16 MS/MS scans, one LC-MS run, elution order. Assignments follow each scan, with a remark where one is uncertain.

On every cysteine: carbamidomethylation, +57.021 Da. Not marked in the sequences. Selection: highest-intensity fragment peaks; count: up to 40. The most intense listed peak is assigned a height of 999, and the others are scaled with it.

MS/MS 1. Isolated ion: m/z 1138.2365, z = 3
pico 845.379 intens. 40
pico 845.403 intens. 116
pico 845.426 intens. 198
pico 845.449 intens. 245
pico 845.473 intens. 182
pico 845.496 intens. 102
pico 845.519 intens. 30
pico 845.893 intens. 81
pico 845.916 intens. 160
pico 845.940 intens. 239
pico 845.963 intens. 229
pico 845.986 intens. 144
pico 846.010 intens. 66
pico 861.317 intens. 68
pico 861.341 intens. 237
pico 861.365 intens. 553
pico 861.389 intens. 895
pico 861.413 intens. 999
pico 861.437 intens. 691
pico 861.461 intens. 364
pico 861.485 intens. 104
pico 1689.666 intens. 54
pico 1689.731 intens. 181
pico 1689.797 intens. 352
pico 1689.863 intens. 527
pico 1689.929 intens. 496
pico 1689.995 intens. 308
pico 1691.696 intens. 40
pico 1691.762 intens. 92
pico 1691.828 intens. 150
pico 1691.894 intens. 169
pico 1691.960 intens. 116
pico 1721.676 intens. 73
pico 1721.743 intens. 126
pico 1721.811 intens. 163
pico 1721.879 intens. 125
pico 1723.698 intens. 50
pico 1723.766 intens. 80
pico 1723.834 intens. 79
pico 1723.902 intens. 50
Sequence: not identified
Observed mass: 3411.688 Da

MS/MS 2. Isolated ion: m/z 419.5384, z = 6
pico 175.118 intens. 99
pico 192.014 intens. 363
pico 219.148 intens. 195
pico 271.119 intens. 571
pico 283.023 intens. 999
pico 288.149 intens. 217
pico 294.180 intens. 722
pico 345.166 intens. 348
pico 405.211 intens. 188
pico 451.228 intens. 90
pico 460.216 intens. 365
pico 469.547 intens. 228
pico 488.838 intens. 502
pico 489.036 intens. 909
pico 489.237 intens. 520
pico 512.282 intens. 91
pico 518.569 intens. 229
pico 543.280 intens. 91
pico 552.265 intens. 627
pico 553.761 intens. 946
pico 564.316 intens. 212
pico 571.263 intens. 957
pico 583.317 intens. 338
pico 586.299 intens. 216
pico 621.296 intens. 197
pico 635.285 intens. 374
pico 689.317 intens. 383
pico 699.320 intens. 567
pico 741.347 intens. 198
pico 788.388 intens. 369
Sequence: AMRPGEEHGVNYHFVVHEEFK
P(correct): 70%
Not ruled out: AMRPGEQHGVNYHFVVHEEFK as its M+1 isotope [15%]
Observed mass: 2511.187 Da
Fragment annotation, taking the likeliest candidate:
pico 175.118 intens. 99 <none>
pico 192.014 intens. 363 <none>
pico 219.148 intens. 195 <none>
pico 271.119 intens. 571 <none>
pico 283.023 intens. 999 <none>
pico 288.149 intens. 217 <none>
pico 294.180 intens. 722 <y_2>
pico 345.166 intens. 348 <y_5++>
pico 405.211 intens. 188 <y_3-H2O>
pico 451.228 intens. 90 <none>
pico 460.216 intens. 365 <none>
pico 469.547 intens. 228 <none>
pico 488.838 intens. 502 <none>
pico 489.036 intens. 909 <none>
pico 489.237 intens. 520 <none>
pico 512.282 intens. 91 <none>
pico 518.569 intens. 229 <none>
pico 543.280 intens. 91 <none>
pico 552.265 intens. 627 <y_4>
pico 553.761 intens. 946 <none>
pico 564.316 intens. 212 <none>
pico 571.263 intens. 957 <none>
pico 583.317 intens. 338 <none>
pico 586.299 intens. 216 <y_9++>
pico 621.296 intens. 197 <none>
pico 635.285 intens. 374 <none>
pico 689.317 intens. 383 <y_5>
pico 699.320 intens. 567 <none>
pico 741.347 intens. 198 <none>
pico 788.388 intens. 369 <y_6>

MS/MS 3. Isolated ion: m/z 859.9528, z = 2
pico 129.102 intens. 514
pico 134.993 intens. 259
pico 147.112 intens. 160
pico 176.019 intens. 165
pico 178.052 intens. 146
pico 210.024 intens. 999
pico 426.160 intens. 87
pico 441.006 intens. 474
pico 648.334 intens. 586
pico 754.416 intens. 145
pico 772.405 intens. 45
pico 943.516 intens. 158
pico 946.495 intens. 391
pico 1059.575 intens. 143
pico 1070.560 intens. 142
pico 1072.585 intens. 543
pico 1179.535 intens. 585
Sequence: KAMEQAIANLPAGFEK as its M+1 isotope
P(correct): 90%
Not ruled out: n/a
Molecular formula: C76H124N20O23S
Intensity explained: 36%
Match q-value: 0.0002
Source protein: 3-hydroxy acid dehydrogenase, NADP-dependent / malonic semialdehyde reductase (ydfG, Q88DG3)
Protein positions: 63-78
Taxon: Pseudomonas putida
Observed mass: 1717.891 Da (M+1 peak)
Fragment annotation:
pico 129.102 intens. 514 <y_1-H2O>
pico 134.993 intens. 259 <none>
pico 147.112 intens. 160 <y_1>
pico 176.019 intens. 165 <none>
pico 178.052 intens. 146 <none>
pico 210.024 intens. 999 <none>
pico 426.160 intens. 87 <none>
pico 441.006 intens. 474 <none>
pico 648.334 intens. 586 <y_6>
pico 754.416 intens. 145 <none>
pico 772.405 intens. 45 <b_7>
pico 943.516 intens. 158 <none>
pico 946.495 intens. 391 <y_9>
pico 1059.575 intens. 143 <y_10>
pico 1070.560 intens. 142 <b_10>
pico 1072.585 intens. 543 <none>
pico 1179.535 intens. 585 <none>

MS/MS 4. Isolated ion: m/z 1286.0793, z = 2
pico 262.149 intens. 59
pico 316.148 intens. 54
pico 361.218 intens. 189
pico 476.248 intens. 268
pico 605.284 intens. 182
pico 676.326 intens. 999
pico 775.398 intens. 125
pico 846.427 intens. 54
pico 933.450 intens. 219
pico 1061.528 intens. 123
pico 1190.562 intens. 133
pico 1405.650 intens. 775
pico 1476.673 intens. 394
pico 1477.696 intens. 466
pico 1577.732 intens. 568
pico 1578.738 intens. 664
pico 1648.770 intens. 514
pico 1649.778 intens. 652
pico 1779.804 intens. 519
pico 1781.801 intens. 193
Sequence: ISDMSQQMATASQQ[Deamidated]QSAVAEDVSR as its M+2 isotope
P(correct): 85%
Not ruled out: n/a
Molecular formula: C101H169N31O43S2
Intensity explained: 91%
Source protein: Aerotaxis receptor (PP_2257, Q88KN3)
Protein positions: 456-479
Taxon: Pseudomonas putida
Observed mass: 2570.144 Da (M+2 peak)
Fragment annotation:
pico 262.149 intens. 59 <y_2>
pico 316.148 intens. 54 <b_3>
pico 361.218 intens. 189 <y_3>
pico 476.248 intens. 268 <y_4>
pico 605.284 intens. 182 <y_5>
pico 676.326 intens. 999 <y_6>
pico 775.398 intens. 125 <y_7>
pico 846.427 intens. 54 <y_8>
pico 933.450 intens. 219 <y_9>
pico 1061.528 intens. 123 <y_10>
pico 1190.562 intens. 133 <y_11>
pico 1405.650 intens. 775 <y_13>
pico 1476.673 intens. 394 <y_14>
pico 1477.696 intens. 466 <none>
pico 1577.732 intens. 568 <y_15>
pico 1578.738 intens. 664 <y_15 13C>
pico 1648.770 intens. 514 <y_16>
pico 1649.778 intens. 652 <y_16 13C>
pico 1779.804 intens. 519 <y_17>
pico 1781.801 intens. 193 <none>

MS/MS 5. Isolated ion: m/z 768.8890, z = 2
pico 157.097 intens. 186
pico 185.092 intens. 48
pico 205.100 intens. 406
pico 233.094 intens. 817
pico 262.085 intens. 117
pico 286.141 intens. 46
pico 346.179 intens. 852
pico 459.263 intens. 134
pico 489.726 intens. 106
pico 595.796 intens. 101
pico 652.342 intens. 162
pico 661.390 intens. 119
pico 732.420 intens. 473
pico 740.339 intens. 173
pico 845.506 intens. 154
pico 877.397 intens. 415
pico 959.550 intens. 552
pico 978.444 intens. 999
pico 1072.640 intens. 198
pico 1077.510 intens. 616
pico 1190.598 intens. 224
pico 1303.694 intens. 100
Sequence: TMLLVTHEMSFAR as its M+1 isotope
P(correct): 50%
Not ruled out: TMIIVTHEMSFAR as its M+1 isotope [50%]
Observed mass: 1535.763 Da (M+1 peak)
Fragment annotation, taking the likeliest candidate:
pico 157.097 intens. 186 <none>
pico 185.092 intens. 48 <none>
pico 205.100 intens. 406 <a_2>
pico 233.094 intens. 817 <b_2>
pico 262.085 intens. 117 <none>
pico 286.141 intens. 46 <none>
pico 346.179 intens. 852 <b_3>
pico 459.263 intens. 134 <b_4>
pico 489.726 intens. 106 <y_8++>
pico 595.796 intens. 101 <y_10++>
pico 652.342 intens. 162 <y_11++>
pico 661.390 intens. 119 <none>
pico 732.420 intens. 473 <none>
pico 740.339 intens. 173 <y_6>
pico 845.506 intens. 154 <none>
pico 877.397 intens. 415 <y_7>
pico 959.550 intens. 552 <none>
pico 978.444 intens. 999 <y_8>
pico 1072.640 intens. 198 <none>
pico 1077.510 intens. 616 <y_9>
pico 1190.598 intens. 224 <y_10>
pico 1303.694 intens. 100 <none>

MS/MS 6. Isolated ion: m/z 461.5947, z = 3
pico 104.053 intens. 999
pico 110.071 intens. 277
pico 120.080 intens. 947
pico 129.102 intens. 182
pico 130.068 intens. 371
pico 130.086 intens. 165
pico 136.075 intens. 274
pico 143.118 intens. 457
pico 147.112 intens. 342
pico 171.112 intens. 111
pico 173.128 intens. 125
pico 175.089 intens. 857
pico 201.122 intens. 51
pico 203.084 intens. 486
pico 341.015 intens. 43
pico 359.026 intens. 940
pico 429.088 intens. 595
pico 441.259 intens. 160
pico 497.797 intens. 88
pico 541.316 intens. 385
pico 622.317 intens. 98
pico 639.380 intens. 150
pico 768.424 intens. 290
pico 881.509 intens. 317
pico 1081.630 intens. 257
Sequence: MAVSLIEHELIK
P(correct): 99%
Not ruled out: n/a
Molecular formula: C62H107N15O18S
Intensity explained: 64%
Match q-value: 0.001
Source protein: Large ribosomal subunit protein bL17 (rplQ, Q88QL0)
Protein positions: 24-35
Taxon: Pseudomonas putida
Observed mass: 1381.762 Da
Specificity: one end was not made by the enzyme
Fragment annotation:
pico 104.053 intens. 999 <imm(M)>
pico 110.071 intens. 277 <imm(H)>
pico 120.080 intens. 947 <none>
pico 129.102 intens. 182 <y_1-H2O>
pico 130.068 intens. 371 <none>
pico 130.086 intens. 165 <y_1-NH3>
pico 136.075 intens. 274 <none>
pico 143.118 intens. 457 <int AV-CO>
pico 147.112 intens. 342 <y_1>
pico 171.112 intens. 111 <int AV>
pico 173.128 intens. 125 <int SL-CO>
pico 175.089 intens. 857 <a_2>
pico 201.122 intens. 51 <int SL>
pico 203.084 intens. 486 <b_2>
pico 341.015 intens. 43 <none>
pico 359.026 intens. 940 <none>
pico 429.088 intens. 595 <none>
pico 441.259 intens. 160 <y_7++>
pico 497.797 intens. 88 <y_8++>
pico 541.316 intens. 385 <y_9++>
pico 622.317 intens. 98 <none>
pico 639.380 intens. 150 <y_5>
pico 768.424 intens. 290 <y_6>
pico 881.509 intens. 317 <y_7>
pico 1081.630 intens. 257 <y_9>

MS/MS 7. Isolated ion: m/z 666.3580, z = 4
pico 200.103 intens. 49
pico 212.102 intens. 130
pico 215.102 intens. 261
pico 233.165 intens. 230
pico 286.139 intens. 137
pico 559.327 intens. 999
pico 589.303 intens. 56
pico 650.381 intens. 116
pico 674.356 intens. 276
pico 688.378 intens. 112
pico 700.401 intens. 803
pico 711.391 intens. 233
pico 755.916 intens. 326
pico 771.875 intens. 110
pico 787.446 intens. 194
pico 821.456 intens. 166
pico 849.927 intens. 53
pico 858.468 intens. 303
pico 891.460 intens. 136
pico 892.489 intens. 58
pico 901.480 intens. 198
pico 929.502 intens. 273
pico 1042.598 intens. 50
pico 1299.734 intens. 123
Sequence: AGAFQKLDKNLLPNYSNLDPALMK as its M+1 isotope
P(correct): 90%
Not ruled out: n/a
Molecular formula: C120H193N31O35S
Intensity explained: 48%
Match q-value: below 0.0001
Source protein: Spermidine/putrescine ABC transporter-periplasmic subunit (spuE, Q88CK0)
Protein positions: 91-114
Taxon: Pseudomonas putida
Observed mass: 2661.403 Da (M+1 peak)
Fragment annotation:
pico 200.103 intens. 49 <b_3>
pico 212.102 intens. 130 <int PN>
pico 215.102 intens. 261 <none>
pico 233.165 intens. 230 <none>
pico 286.139 intens. 137 <none>
pico 559.327 intens. 999 <y_5>
pico 589.303 intens. 56 <none>
pico 650.381 intens. 116 <b_12++>
pico 674.356 intens. 276 <y_6>
pico 688.378 intens. 112 <none>
pico 700.401 intens. 803 <none>
pico 711.391 intens. 233 <none>
pico 755.916 intens. 326 <b_14++>
pico 771.875 intens. 110 <none>
pico 787.446 intens. 194 <y_7>
pico 821.456 intens. 166 <y_21+++>
pico 849.927 intens. 53 <none>
pico 858.468 intens. 303 <none>
pico 891.460 intens. 136 <none>
pico 892.489 intens. 58 <none>
pico 901.480 intens. 198 <y_8>
pico 929.502 intens. 273 <none>
pico 1042.598 intens. 50 <none>
pico 1299.734 intens. 123 <b_12>

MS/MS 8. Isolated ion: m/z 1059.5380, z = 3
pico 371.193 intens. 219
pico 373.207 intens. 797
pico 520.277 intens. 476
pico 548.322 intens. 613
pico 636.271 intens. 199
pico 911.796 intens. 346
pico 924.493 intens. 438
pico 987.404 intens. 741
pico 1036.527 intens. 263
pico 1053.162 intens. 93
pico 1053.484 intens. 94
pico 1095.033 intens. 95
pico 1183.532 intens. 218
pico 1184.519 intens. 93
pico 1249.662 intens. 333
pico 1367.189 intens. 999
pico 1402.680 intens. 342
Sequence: LAADAPLNEAHPETFYGKGPVGYIDYPRL as its M+2 isotope
P(correct): 60%
Not ruled out: n/a
Observed mass: 3175.592 Da (M+2 peak)
Fragment annotation:
pico 371.193 intens. 219 <b_4>
pico 373.207 intens. 797 <none>
pico 520.277 intens. 476 <none>
pico 548.322 intens. 613 <y_4>
pico 636.271 intens. 199 <none>
pico 911.796 intens. 346 <none>
pico 924.493 intens. 438 <none>
pico 987.404 intens. 741 <none>
pico 1036.527 intens. 263 <y_18++>
pico 1053.162 intens. 93 <none>
pico 1053.484 intens. 94 <none>
pico 1095.033 intens. 95 <none>
pico 1183.532 intens. 218 <none>
pico 1184.519 intens. 93 <none>
pico 1249.662 intens. 333 <y_11>
pico 1367.189 intens. 999 <y_24++>
pico 1402.680 intens. 342 <none>

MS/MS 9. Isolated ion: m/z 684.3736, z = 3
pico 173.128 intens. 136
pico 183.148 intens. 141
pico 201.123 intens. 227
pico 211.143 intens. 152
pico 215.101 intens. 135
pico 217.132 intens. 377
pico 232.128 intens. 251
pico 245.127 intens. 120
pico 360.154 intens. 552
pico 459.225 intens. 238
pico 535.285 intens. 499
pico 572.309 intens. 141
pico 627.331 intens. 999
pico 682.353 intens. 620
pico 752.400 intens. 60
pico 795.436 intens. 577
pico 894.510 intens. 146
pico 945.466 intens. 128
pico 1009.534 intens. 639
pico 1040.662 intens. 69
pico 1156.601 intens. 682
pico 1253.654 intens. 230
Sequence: AAIVDSKIPFDVLFGPAYK
P(correct): 90%
Not ruled out: n/a
Molecular formula: C99H151N21O26
Intensity explained: 88%
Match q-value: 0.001
Source protein: Orotate phosphoribosyltransferase (pyrE, Q88C92)
Protein positions: 55-73
Taxon: Pseudomonas putida
Observed mass: 2050.099 Da
Specificity: one end was not made by the enzyme
Fragment annotation:
pico 173.128 intens. 136 <none>
pico 183.148 intens. 141 <int IP-CO>
pico 201.123 intens. 227 <none>
pico 211.143 intens. 152 <int IP>
pico 215.101 intens. 135 <int VD>
pico 217.132 intens. 377 <int PF-CO>
pico 232.128 intens. 251 <none>
pico 245.127 intens. 120 <int PF>
pico 360.154 intens. 552 <int PFD>
pico 459.225 intens. 238 <int PFDV>
pico 535.285 intens. 499 <y_5>
pico 572.309 intens. 141 <int PFDVL>
pico 627.331 intens. 999 <y_11++>
pico 682.353 intens. 620 <y_6>
pico 752.400 intens. 60 <none>
pico 795.436 intens. 577 <y_7>
pico 894.510 intens. 146 <y_8>
pico 945.466 intens. 128 <none>
pico 1009.534 intens. 639 <y_9>
pico 1040.662 intens. 69 <none>
pico 1156.601 intens. 682 <y_10>
pico 1253.654 intens. 230 <y_11>

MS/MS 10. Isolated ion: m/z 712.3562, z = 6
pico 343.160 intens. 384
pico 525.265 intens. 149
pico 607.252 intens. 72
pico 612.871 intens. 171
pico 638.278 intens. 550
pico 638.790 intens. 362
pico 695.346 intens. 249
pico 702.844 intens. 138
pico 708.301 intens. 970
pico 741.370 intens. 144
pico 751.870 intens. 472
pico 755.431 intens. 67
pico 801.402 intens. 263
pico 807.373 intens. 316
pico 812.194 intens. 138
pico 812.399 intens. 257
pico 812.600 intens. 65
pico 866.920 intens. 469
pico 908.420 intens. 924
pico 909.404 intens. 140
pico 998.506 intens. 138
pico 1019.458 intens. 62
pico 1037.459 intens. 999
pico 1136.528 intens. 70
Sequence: VINQDEQLFGKVDHLLETGANDVMVVKPCAGSLDDRER as its M+1 isotope
P(correct): 50%
Not ruled out: VINQDEQLFGKVDHLLETGAN[Deamidated]DVMVVKPCAGSLDDRER [5%]
Observed mass: 4268.094 Da (M+1 peak)
Fragment annotation, taking the likeliest candidate:
pico 343.160 intens. 384 <none>
pico 525.265 intens. 149 <none>
pico 607.252 intens. 72 <none>
pico 612.871 intens. 171 <none>
pico 638.278 intens. 550 <y_11++>
pico 638.790 intens. 362 <none>
pico 695.346 intens. 249 <none>
pico 702.844 intens. 138 <none>
pico 708.301 intens. 970 <none>
pico 741.370 intens. 144 <none>
pico 751.870 intens. 472 <y_13++>
pico 755.431 intens. 67 <none>
pico 801.402 intens. 263 <y_14++>
pico 807.373 intens. 316 <none>
pico 812.194 intens. 138 <none>
pico 812.399 intens. 257 <b_14++>
pico 812.600 intens. 65 <none>
pico 866.920 intens. 469 <y_15++>
pico 908.420 intens. 924 <none>
pico 909.404 intens. 140 <none>
pico 998.506 intens. 138 <b_27+++>
pico 1019.458 intens. 62 <none>
pico 1037.459 intens. 999 <none>
pico 1136.528 intens. 70 <y_21-H2O++>

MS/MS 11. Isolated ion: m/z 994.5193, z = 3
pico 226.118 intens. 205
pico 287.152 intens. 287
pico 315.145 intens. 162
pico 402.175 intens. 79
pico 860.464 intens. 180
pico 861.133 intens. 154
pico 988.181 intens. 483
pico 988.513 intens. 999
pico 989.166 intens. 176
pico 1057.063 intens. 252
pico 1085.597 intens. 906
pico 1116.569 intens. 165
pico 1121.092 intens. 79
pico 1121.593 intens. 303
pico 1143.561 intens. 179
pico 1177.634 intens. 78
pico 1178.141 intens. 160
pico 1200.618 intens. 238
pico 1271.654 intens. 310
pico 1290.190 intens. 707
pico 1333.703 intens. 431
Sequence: QWSPQLQALTDEALKADPNEVTSLGLR as its M+1 isotope
P(correct): 90%
Not ruled out: n/a
Molecular formula: C130H210N36O44
Intensity explained: 90%
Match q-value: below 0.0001
Source protein: Cytochrome c-type biogenesis protein (cycH, A0A140FWM3)
Protein positions: 201-227
Taxon: Pseudomonas putida
Observed mass: 2980.536 Da (M+1 peak)
Fragment annotation:
pico 226.118 intens. 205 <int PQ>
pico 287.152 intens. 287 <a_2>
pico 315.145 intens. 162 <b_2>
pico 402.175 intens. 79 <b_3>
pico 860.464 intens. 180 <y_24+++>
pico 861.133 intens. 154 <none>
pico 988.181 intens. 483 <precursor-H2O+++>
pico 988.513 intens. 999 <precursor-NH3+++>
pico 989.166 intens. 176 <none>
pico 1057.063 intens. 252 <y_20++>
pico 1085.597 intens. 906 <y_10>
pico 1116.569 intens. 165 <none>
pico 1121.092 intens. 79 <y_21++>
pico 1121.593 intens. 303 <y_21++ 13C>
pico 1143.561 intens. 179 <none>
pico 1177.634 intens. 78 <y_22++>
pico 1178.141 intens. 160 <y_22++ 13C>
pico 1200.618 intens. 238 <y_11>
pico 1271.654 intens. 310 <y_12>
pico 1290.190 intens. 707 <y_24++>
pico 1333.703 intens. 431 <y_25++>

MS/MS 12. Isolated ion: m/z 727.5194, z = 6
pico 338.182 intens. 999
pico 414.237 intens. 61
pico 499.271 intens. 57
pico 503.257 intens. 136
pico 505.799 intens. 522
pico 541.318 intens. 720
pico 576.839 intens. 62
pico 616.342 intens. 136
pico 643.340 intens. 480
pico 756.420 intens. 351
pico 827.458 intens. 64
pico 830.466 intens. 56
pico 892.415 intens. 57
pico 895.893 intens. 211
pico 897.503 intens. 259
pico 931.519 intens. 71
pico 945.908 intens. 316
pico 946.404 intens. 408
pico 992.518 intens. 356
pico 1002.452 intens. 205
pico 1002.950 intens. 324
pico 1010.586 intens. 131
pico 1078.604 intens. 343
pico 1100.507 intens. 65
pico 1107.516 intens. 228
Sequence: KADGSLALASTIGAGCPLTSGDTPLLTCDVWEHAYYIDYR as its M+2 isotope
P(correct): 60%
Not ruled out: n/a
Observed mass: 4359.073 Da (M+2 peak)
Fragment annotation:
pico 338.182 intens. 999 <y_2>
pico 414.237 intens. 61 <b_9++>
pico 499.271 intens. 57 <b_11-H2O++>
pico 503.257 intens. 136 <none>
pico 505.799 intens. 522 <none>
pico 541.318 intens. 720 <none>
pico 576.839 intens. 62 <none>
pico 616.342 intens. 136 <none>
pico 643.340 intens. 480 <b_7>
pico 756.420 intens. 351 <b_8>
pico 827.458 intens. 64 <b_9>
pico 830.466 intens. 56 <none>
pico 892.415 intens. 57 <y_6>
pico 895.893 intens. 211 <none>
pico 897.503 intens. 259 <none>
pico 931.519 intens. 71 <none>
pico 945.908 intens. 316 <y_14++>
pico 946.404 intens. 408 <y_14++ 13C>
pico 992.518 intens. 356 <none>
pico 1002.452 intens. 205 <y_15++>
pico 1002.950 intens. 324 <y_15++ 13C>
pico 1010.586 intens. 131 <none>
pico 1078.604 intens. 343 <none>
pico 1100.507 intens. 65 <y_8>
pico 1107.516 intens. 228 <y_17++>

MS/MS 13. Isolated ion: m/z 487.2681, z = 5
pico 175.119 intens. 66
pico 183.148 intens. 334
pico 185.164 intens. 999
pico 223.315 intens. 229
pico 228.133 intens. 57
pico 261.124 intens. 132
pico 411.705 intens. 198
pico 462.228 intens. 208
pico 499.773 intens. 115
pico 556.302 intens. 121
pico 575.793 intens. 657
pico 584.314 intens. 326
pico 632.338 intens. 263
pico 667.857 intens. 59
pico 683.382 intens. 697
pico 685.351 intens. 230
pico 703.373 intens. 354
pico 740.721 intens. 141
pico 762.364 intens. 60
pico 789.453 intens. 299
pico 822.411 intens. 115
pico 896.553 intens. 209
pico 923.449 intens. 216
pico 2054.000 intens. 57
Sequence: VIGADRIAVMAALNITHEMLHR as its M+1 isotope
P(correct): 90%
Not ruled out: n/a
Molecular formula: C105H179N33O29S2
Intensity explained: 58%
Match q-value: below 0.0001
Source protein: Cell division protein ZapA (PP_5202, Q88CH9)
Protein positions: 48-69
Taxon: Pseudomonas putida
Observed mass: 2431.304 Da (M+1 peak)
Fragment annotation:
pico 175.119 intens. 66 <y_1>
pico 183.148 intens. 334 <none>
pico 185.164 intens. 999 <a_2>
pico 223.315 intens. 229 <none>
pico 228.133 intens. 57 <int LN>
pico 261.124 intens. 132 <none>
pico 411.705 intens. 198 <y_6++>
pico 462.228 intens. 208 <y_7++>
pico 499.773 intens. 115 <none>
pico 556.302 intens. 121 <y_4>
pico 575.793 intens. 657 <y_9++>
pico 584.314 intens. 326 <none>
pico 632.338 intens. 263 <y_10++>
pico 667.857 intens. 59 <y_11++>
pico 683.382 intens. 697 <none>
pico 685.351 intens. 230 <y_5>
pico 703.373 intens. 354 <y_12++>
pico 740.721 intens. 141 <none>
pico 762.364 intens. 60 <none>
pico 789.453 intens. 299 <none>
pico 822.411 intens. 115 <y_6>
pico 896.553 intens. 209 <none>
pico 923.449 intens. 216 <y_7>
pico 2054.000 intens. 57 <none>

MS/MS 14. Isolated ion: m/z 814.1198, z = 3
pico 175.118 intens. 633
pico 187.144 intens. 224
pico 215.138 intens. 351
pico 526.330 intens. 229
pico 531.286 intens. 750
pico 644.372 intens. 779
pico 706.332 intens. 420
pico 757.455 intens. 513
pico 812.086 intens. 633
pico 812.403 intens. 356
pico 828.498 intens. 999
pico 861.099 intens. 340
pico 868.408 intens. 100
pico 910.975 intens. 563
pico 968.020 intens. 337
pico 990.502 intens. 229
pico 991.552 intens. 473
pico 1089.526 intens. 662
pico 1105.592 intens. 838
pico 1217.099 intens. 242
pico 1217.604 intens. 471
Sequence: KVLGQPWALNNLNYALLALGDR as its M+1 isotope
P(correct): 75%
Not ruled out: KVLGQPWALN[Deamidated]NLNYALLALGDR [10%]; KVLGQPWALNN[Deamidated]LNYALLALGDR [5%]
Source protein: Sulfite reductase, flavoprotein component (PP_0860, Q88PJ0)
Protein positions: 462-483
Taxon: Pseudomonas putida
Observed mass: 2439.338 Da (M+1 peak)
Fragment annotation, taking the likeliest candidate:
pico 175.118 intens. 633 <y_1>
pico 187.144 intens. 224 <none>
pico 215.138 intens. 351 <none>
pico 526.330 intens. 229 <b_5>
pico 531.286 intens. 750 <y_5>
pico 644.372 intens. 779 <y_6>
pico 706.332 intens. 420 <none>
pico 757.455 intens. 513 <y_7>
pico 812.086 intens. 633 <none>
pico 812.403 intens. 356 <none>
pico 828.498 intens. 999 <y_8>
pico 861.099 intens. 340 <none>
pico 868.408 intens. 100 <none>
pico 910.975 intens. 563 <none>
pico 968.020 intens. 337 <none>
pico 990.502 intens. 229 <none>
pico 991.552 intens. 473 <y_9>
pico 1089.526 intens. 662 <none>
pico 1105.592 intens. 838 <y_10>
pico 1217.099 intens. 242 <none>
pico 1217.604 intens. 471 <none>

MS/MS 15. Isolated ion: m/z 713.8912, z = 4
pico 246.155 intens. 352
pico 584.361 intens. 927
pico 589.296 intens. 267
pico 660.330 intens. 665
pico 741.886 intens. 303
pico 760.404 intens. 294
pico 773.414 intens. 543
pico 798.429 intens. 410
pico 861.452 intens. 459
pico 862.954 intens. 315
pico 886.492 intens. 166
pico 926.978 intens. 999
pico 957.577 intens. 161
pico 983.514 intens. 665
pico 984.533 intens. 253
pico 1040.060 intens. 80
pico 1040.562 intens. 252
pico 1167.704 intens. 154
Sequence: AIQREEGSERGVLGLEQLLLAIDDAR as its M+1 isotope
P(correct): 90%
Not ruled out: n/a
Molecular formula: C121H207N37O42
Intensity explained: 69%
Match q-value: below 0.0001
Source protein: Bifunctional protein HldE (hldE, Q88D93)
Protein positions: 310-335
Taxon: Pseudomonas putida
Observed mass: 2851.536 Da (M+1 peak)
Fragment annotation:
pico 246.155 intens. 352 <y_2>
pico 584.361 intens. 927 <none>
pico 589.296 intens. 267 <y_5>
pico 660.330 intens. 665 <y_6>
pico 741.886 intens. 303 <b_14++>
pico 760.404 intens. 294 <none>
pico 773.414 intens. 543 <y_7>
pico 798.429 intens. 410 <b_15++>
pico 861.452 intens. 459 <none>
pico 862.954 intens. 315 <b_16++>
pico 886.492 intens. 166 <y_8>
pico 926.978 intens. 999 <b_17++>
pico 957.577 intens. 161 <none>
pico 983.514 intens. 665 <b_18++>
pico 984.533 intens. 253 <none>
pico 1040.060 intens. 80 <b_19++>
pico 1040.562 intens. 252 <b_19++ 13C>
pico 1167.704 intens. 154 <none>

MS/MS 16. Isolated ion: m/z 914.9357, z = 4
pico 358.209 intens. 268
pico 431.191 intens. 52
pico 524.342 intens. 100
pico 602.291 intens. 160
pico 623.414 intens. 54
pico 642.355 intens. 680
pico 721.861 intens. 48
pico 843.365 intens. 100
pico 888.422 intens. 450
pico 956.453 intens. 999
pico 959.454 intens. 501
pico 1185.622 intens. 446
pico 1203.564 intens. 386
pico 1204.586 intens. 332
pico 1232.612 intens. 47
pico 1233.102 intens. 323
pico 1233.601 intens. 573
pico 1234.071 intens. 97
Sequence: ADDRAWQLP[Oxidation]LFEEYQEQLDSPFADMGNIGGPK as its M+3 isotope
P(correct): 50%
Not ruled out: n/a
Observed mass: 3655.714 Da (M+3 peak)
Fragment annotation:
pico 358.209 intens. 268 <y_4>
pico 431.191 intens. 52 <int PFAD>
pico 524.342 intens. 100 <none>
pico 602.291 intens. 160 <y_12++>
pico 623.414 intens. 54 <none>
pico 642.355 intens. 680 <y_7>
pico 721.861 intens. 48 <none>
pico 843.365 intens. 100 <b_7>
pico 888.422 intens. 450 <y_9>
pico 956.453 intens. 999 <b_8>
pico 959.454 intens. 501 <y_10>
pico 1185.622 intens. 446 <none>
pico 1203.564 intens. 386 <y_12>
pico 1204.586 intens. 332 <none>
pico 1232.612 intens. 47 <none>
pico 1233.102 intens. 323 <none>
pico 1233.601 intens. 573 <none>
pico 1234.071 intens. 97 <none>

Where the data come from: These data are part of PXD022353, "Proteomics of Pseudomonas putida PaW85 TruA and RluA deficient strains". Sample origin: Pseudomonas putida KT2440. Experimental condition: strain: PaW85 (KT2440 isogenic); material: whole cells; genotype: truA deletion; medium: M9 glucose + casamino acids; time: mid-log phase. Cleaved with trypsin. Tandem mass spectra were obtained on LTQ Orbitrap XL.